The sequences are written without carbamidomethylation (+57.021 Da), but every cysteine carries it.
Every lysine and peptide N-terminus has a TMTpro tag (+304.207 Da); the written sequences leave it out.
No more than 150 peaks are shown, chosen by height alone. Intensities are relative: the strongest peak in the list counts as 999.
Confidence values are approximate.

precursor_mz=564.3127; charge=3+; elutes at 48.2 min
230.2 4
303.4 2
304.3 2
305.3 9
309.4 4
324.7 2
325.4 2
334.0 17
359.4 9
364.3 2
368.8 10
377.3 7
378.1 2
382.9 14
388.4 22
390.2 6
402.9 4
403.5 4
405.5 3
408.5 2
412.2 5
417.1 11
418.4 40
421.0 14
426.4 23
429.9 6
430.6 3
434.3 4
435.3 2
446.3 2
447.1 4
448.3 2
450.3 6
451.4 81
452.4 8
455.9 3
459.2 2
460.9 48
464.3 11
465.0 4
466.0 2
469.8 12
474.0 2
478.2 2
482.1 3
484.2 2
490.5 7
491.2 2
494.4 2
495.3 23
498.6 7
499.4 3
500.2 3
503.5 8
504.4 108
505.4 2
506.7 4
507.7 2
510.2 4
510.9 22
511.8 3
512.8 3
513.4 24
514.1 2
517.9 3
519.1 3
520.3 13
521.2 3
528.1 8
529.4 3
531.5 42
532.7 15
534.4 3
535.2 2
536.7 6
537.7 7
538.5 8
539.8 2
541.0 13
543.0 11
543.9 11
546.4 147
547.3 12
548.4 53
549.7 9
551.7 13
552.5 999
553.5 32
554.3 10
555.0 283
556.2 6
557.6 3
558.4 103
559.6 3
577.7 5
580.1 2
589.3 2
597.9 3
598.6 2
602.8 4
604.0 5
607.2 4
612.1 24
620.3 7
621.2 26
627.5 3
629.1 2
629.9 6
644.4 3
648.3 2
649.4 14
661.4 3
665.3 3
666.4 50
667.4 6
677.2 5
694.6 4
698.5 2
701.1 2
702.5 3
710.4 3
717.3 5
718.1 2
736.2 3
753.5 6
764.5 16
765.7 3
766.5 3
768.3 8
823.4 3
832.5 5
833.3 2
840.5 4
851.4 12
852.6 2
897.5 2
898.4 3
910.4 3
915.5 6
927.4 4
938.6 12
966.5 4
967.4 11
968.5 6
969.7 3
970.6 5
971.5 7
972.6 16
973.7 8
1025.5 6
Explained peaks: 451.4 = y1, 666.4 = y3, 426.4 = b5 2+, 513.4 = b7 2+, 621.2 = b9 2+, 548.4 = y2-NH3, 460.9 = b6-H2O 2+, 504.4 = b7-H2O 2+, 555.0 = b8-H2O 2+, 612.1 = b9-H2O 2+, 558.4 = prec-H2O 3+, 452.4 = y1 iso1, 667.4 = y3 iso1
Match: TNPFSSSTNK (prob. 90%)
Molecular formula: C61[13C]14H121N15[15N]4O24; Monoisotopic mass: 1689.9183 Da; Precursor mass error: -1.2 ppm; Share of listed intensity explained: 29%; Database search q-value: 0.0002; Protein match: Protein SDA1 homolog (SDAD1, Q9NVU7); Protein's organism: Homo sapiens; Neutral mass: 1689.916 Da; Stretches of unproven order: T1-S5, T8-N9

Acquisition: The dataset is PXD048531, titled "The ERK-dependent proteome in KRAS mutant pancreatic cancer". This sample is of Homo sapiens origin. Experimental condition: material: cultured cells; health: pancreatic ductal adenocarcinoma (KRAS mutant); extract: total peptides (global proteome); multiplexed conditions: SCH772984 1 uM vs vehicle (DMSO), 1 h and 24 h; fraction: 16. Protease used: trypsin. Spectra were acquired by CID fragmentation; the instrument was Orbitrap Fusion Lumos. Expect fragment mass errors of up to 0.5 m/z.